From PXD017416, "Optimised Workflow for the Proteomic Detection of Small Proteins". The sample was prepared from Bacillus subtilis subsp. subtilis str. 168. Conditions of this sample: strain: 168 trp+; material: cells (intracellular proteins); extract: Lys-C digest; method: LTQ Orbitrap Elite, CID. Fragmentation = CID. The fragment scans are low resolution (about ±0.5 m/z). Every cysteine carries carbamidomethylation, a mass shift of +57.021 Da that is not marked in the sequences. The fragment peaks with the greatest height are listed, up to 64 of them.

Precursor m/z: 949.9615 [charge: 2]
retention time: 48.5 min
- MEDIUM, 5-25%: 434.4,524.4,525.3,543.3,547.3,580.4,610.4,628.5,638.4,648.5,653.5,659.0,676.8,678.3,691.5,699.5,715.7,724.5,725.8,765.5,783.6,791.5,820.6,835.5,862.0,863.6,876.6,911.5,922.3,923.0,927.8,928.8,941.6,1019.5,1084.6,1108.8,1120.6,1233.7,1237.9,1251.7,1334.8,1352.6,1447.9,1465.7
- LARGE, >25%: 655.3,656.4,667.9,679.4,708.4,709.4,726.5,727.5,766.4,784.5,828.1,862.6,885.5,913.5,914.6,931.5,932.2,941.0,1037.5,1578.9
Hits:
1. EDRNFEMDTLTLLSSK: very strong
Precursor mass error: -0.4 ppm | Explained intensity: 33% | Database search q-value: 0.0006 | Source protein: Aspartate-semialdehyde dehydrogenase (asd, Q04797) | Organism: Bacillus subtilis | Peptide ends: one end was not made by the enzyme
Fragment matches:
- y4+, 434.4
- y5+, 547.3
- y6+, 648.5
- b6+, 791.5
- y14++, 828.1
- y8+, 862.6
- y8+ M+1, 863.6
- y15++, 885.5
- b7+, 922.3
- p-H2O++, 941.0
- b8-H2O+, 1019.5
- b8+, 1037.5
- y10+, 1108.8
- b9-H2O+, 1120.6
- b10-H2O+, 1233.7
- b10+, 1251.7
- b11+, 1352.6
- b12+, 1465.7
- b13+, 1578.9